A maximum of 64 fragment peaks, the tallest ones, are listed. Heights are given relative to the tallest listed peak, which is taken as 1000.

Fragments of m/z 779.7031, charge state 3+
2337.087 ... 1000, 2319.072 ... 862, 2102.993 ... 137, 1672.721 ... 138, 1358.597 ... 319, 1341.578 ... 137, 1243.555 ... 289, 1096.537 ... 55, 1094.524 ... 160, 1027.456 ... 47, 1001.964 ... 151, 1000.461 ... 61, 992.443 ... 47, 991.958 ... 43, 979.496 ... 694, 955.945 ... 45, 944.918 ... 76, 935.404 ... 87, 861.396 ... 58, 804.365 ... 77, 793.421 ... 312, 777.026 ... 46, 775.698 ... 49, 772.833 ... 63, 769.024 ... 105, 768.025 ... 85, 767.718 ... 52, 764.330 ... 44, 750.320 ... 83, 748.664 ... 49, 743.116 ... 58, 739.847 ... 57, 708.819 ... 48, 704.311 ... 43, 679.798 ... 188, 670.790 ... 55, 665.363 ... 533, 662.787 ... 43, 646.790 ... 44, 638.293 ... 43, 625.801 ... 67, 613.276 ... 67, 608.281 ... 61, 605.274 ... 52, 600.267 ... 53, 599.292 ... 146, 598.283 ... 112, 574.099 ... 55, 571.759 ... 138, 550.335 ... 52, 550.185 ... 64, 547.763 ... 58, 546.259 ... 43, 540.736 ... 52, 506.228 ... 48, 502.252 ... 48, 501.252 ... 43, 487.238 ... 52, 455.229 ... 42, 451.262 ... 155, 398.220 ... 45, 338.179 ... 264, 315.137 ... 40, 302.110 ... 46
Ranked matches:
#1 SFTTHTQGPANTDWQDVIYR	90%
Modifications: none | Chemical formula: C103H149N29O34 | Calculated monoisotopic mass: 2336.0822 Da | Error: +2.3 ppm | Share of listed intensity explained: 64% | Bonds covered: 9 of 19
Peak identities: 302.110 (int DW), 338.179 (y2), 451.262 (y3), 506.228 (b10-NH3^2), 547.763 (y8^2), 550.335 (y4), 571.759 (b11^2), 598.283 (y9^2), 613.276 (b12-H2O^2), 646.790 (y10-NH3^2), 665.363 (y5), 670.790 (b13-H2O^2), 679.798 (b13^2), 764.330 (b14-NH3^2), 772.833 (b14^2), 793.421 (y6), 935.404 (b17-NH3^2), 979.496 (y7), 991.958 (b18-NH3^2), 992.443 (y17-H2O^2), 1000.461 (b18^2), 1094.524 (y8), 1243.555 (b12), 1341.578 (b13-NH3), 1358.597 (b13), 1672.721 (b15), 2102.993 (y18), 2337.087 (parent)

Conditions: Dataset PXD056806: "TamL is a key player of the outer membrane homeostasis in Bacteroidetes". The analysed material came from Flavobacterium johnsoniae. Recorded for this sample: medium: CYE medium. Digestion was done with trypsin. The instrument used was timsTOF Pro.